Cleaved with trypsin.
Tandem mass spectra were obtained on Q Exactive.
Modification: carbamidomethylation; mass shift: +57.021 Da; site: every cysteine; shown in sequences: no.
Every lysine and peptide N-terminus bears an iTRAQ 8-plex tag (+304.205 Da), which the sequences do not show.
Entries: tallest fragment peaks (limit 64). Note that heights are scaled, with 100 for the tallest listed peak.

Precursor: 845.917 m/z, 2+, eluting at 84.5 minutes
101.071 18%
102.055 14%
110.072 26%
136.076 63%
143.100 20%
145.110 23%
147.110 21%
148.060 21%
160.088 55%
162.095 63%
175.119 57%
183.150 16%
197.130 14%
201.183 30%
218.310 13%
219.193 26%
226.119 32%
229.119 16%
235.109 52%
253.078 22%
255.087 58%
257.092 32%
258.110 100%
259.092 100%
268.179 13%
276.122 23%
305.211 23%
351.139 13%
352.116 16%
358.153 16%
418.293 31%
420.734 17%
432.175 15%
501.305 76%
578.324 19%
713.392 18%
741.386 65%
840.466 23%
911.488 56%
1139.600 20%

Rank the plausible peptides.
LCYVALDFEQE (confidence 99%)

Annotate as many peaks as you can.
101.071: Imm-Q, 102.055: Imm-E, 136.076: Imm-Y, 148.060: y1, 229.119: int LD, 258.110: y2-H2O, 259.092: y2-NH3, 276.122: y2, 305.211: cleaved tag, 418.293: b1, 578.324: b2, 713.392: a3, 741.386: b3, 840.466: b4, 911.488: b5, 1139.600: b7

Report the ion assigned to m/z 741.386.
Ion b3 is the peak at m/z 741.386: the first 3 residues (LCY), charge 1+.